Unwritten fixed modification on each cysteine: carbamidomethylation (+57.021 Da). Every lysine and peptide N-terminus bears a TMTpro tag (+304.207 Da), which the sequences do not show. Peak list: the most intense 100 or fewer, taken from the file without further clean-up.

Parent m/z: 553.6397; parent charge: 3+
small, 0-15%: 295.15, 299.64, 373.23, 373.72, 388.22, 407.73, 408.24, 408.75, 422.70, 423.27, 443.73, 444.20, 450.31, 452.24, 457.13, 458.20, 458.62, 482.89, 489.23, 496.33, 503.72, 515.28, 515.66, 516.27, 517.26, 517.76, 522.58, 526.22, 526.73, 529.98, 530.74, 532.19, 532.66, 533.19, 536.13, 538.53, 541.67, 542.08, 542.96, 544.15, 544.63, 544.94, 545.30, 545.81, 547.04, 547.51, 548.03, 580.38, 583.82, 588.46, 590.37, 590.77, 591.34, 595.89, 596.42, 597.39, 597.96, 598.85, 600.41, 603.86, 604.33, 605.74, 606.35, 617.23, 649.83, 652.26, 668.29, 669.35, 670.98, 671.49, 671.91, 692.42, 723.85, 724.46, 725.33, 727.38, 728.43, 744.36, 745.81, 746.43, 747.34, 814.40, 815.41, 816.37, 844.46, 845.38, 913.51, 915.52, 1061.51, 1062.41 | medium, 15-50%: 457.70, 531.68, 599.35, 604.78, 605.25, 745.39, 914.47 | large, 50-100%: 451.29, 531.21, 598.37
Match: EYAM(+15.99)VFFK - 99%
Modifications: oxidation on M4; Formula: C67[13C]14H121N11[15N]4O19S; Theoretical neutral mass: 1657.9035 Da; Share of listed intensity explained: 65%; Backbone bonds with an ion: 6 of 7; Protein's organism: Macaca mulatta; Order not fixed by the main ion series: E1-Y2
Fragment annotation: 451.29 -> y1, 598.37 -> y2, 745.39 -> y3, 373.23 -> y3^2, 844.46 -> y4, 422.70 -> y4^2, 496.33 -> y5^2, 597.39 -> b2, 668.29 -> b3, 815.41 -> b4, 408.24 -> b4^2, 914.47 -> b5, 457.70 -> b5^2, 1061.51 -> b6, 531.21 -> b6^2, 604.78 -> b7^2, 580.38 -> y2-H2O, 452.24 -> y1 iso1, 669.35 -> b3 iso1, 816.37 -> b4 iso1, 845.38 -> y4 iso1, 915.52 -> b5 iso1, 1062.41 -> b6 iso1

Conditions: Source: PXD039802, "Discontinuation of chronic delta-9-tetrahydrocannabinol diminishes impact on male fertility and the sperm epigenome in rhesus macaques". The specimen is from Macaca mulatta. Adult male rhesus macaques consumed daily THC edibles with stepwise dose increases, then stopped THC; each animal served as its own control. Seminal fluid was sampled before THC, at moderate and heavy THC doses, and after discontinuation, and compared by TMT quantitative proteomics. Sample conditions: run type: fraction series; material: seminal fluid; mixed conditions: pre-THC, moderate THC, heavy THC and post-discontinuation samples plus pooled reference. The protease used was trypsin. Tandem mass spectra were obtained on Orbitrap Fusion. Expect fragment mass errors of up to 0.5 m/z.